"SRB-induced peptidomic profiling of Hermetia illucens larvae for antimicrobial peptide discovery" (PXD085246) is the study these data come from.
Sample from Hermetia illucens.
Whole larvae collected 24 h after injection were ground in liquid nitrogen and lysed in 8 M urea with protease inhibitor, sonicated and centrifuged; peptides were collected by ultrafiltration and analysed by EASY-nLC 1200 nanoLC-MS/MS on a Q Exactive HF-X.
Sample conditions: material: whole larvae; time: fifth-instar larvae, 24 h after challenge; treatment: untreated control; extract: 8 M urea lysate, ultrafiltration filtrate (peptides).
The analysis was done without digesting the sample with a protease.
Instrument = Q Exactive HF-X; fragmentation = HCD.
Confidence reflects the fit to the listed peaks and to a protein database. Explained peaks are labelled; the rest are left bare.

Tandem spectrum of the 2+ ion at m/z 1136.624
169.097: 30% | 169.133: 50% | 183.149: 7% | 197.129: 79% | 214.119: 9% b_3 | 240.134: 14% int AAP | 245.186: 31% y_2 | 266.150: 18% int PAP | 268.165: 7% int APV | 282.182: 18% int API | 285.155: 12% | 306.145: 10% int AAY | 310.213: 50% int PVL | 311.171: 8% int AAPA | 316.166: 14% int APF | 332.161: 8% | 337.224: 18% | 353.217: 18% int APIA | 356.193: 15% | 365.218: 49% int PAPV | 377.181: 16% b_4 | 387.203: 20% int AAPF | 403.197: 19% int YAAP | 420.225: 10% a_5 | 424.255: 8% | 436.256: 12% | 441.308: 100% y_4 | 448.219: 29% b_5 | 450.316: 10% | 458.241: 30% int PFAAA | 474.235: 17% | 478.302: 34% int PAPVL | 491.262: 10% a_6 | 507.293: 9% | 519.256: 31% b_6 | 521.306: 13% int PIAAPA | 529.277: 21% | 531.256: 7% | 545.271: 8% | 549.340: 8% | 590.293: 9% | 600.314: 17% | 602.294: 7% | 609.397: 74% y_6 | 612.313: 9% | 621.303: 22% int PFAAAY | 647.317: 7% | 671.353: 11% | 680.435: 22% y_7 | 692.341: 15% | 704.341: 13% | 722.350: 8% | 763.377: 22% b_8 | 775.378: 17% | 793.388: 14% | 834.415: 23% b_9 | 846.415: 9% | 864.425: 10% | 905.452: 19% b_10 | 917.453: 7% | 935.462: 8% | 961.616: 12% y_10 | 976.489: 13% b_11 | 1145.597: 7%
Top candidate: AAAYAAPFAAAYTAPIAAPAPVLL
Confidence: 0.99
Competing matches: none close
Modified residues: none | Monoisotopic mass: 2271.2303 Da | Bond coverage: 13 of 23 | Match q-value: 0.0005 | Precursor neutral mass: 2271.233 Da | Stretches of unproven order: P7-F8, Y12-A14, P15-A17, P19-A20, P21-V22